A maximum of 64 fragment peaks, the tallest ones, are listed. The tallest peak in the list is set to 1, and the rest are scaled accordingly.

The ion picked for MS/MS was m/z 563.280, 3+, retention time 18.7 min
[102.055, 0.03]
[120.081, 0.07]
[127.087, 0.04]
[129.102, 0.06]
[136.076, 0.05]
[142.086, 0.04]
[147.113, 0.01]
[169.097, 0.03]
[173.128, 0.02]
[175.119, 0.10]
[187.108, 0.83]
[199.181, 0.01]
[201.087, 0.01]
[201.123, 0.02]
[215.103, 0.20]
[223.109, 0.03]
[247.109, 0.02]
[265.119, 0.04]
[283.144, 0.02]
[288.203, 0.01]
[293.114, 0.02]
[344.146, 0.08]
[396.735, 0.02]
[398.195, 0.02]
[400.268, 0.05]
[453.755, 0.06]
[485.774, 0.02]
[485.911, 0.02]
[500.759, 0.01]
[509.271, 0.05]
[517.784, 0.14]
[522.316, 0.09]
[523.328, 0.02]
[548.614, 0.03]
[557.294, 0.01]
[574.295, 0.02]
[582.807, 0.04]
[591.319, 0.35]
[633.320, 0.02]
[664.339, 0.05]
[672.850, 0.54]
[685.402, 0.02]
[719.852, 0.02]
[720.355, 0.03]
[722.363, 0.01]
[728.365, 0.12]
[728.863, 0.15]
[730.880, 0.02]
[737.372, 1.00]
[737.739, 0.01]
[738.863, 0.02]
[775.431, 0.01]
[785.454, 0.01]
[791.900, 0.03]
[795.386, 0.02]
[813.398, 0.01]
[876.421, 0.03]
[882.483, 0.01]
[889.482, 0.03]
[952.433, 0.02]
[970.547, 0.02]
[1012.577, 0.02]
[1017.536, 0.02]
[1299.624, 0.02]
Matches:
- DVEYFQNNRPHLR 0.90
Modified residues: none; Chemical formula: C74H110N24O22; Explained intensity: 82%; Protein's organism: Methanococcus maripaludis
Peaks accounted for: 102.06: Imm-E, 120.08: Imm-F, 136.08: Imm-Y, 175.12: y(1), 187.11: a(2), 215.10: b(2), 265.12: internal EY-CO, 288.20: y(2), 293.11: internal EY, 344.15: b(3), 396.74: y(6)^2, 453.76: y(7)^2, 509.27: y(8)-NH3^2, 517.78: y(8)^2, 522.32: y(4), 582.81: y(9)-NH3^2, 591.32: y(9)^2, 664.34: y(10)-NH3^2, 672.85: y(10)^2, 728.37: y(11)-H2O^2, 728.86: y(11)-NH3^2, 737.37: y(11)^2, 775.43: y(6)-NH3, 889.48: y(7)-NH3, 1017.54: y(8)-NH3

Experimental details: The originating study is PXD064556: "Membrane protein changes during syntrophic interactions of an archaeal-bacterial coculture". Species listed for the study: Nitratidesulfovibrio vulgaris str. Hildenborough and Methanococcus maripaludis S2. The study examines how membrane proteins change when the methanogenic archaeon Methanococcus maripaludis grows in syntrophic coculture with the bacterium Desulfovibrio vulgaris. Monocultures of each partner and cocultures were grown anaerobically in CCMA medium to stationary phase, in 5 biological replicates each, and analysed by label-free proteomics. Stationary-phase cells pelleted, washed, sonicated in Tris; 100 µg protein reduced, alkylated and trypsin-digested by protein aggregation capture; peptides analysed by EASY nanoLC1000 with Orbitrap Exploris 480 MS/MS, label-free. The sample: treatment: monoculture; material: whole cells; medium: CCMA medium, anaerobic, 37 °C; time: stationary phase. The protease used was trypsin. MS2 spectra: HCD, acquired on Orbitrap Exploris 480.